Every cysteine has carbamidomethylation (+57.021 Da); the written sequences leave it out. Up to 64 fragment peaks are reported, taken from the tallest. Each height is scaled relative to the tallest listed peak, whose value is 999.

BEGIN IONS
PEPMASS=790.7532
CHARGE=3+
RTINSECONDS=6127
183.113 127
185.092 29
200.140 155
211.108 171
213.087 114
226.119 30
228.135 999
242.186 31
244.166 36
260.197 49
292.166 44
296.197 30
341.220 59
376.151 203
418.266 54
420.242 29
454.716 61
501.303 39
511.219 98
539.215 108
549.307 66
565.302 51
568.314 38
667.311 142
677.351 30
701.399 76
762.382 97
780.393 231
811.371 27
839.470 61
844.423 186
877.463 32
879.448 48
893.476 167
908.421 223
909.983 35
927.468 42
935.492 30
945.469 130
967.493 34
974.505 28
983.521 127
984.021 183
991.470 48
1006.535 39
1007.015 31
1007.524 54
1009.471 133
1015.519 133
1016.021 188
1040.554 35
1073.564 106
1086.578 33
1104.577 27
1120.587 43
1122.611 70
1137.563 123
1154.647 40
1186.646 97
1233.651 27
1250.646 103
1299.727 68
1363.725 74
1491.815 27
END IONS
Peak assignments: 260.197 -> y2 +IK; 418.266 -> y4 +GT; 549.307 -> y5 +M; 811.371 -> y7 +M[+15.9949]D; 908.421 -> y8 +P; 454.716 -> y8²⁺; 1009.471 -> y9 +T; 1137.563 -> y10 +K; 1250.646 -> y11 +I; 1363.725 -> y12 +I; 1491.815 -> y13 +K; 1015.519 -> y17²⁺; 677.351 -> y17³⁺; 228.135 -> b2 +LN; 341.220 -> b3 +L; 1007.524 -> b8; 242.186 -> y2-H2O; 844.423 -> y8-CH4SO; 945.469 -> y9-CH4SO; 991.470 -> y9-H2O; 1073.564 -> y10-CH4SO; 1186.646 -> y11-CH4SO; 1299.727 -> y12-CH4SO; 983.521 -> y17-CH4SO²⁺; 1007.015 -> y17-NH3²⁺; 211.108 -> b2-NH3; 200.140 -> a2; 185.092 -> internal-PD-CO; 213.087 -> internal-PD; 292.166 -> internal-YK; 376.151 -> internal-PDY; 539.215 -> internal-PDYY; 568.314 -> internal-YYKI; 667.311 -> internal-PDYYK; 780.393 -> internal-PDYYKI; 984.021 -> y17-CH4SO²⁺+i; 1016.021 -> y17²⁺+i
Best candidate: LNLPDYYKIIKTPM[+15.9949]DMGTIK
Confidence: about even
Next best: LNLPDYYKIIKTPMDM[+15.9949]GTIK [about even]

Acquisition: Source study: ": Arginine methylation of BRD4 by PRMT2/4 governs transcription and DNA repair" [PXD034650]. Sample organism: Homo sapiens. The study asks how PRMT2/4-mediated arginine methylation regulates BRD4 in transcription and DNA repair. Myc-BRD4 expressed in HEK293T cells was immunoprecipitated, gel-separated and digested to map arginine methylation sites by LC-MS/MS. Recorded for this sample: strain: HEK293T; material: Myc-BRD4 immunoprecipitate gel band; genotype: overexpression of Myc-BRD4. Digestion: trypsin. Instrument = Orbitrap Fusion Lumos; fragmentation = HCD.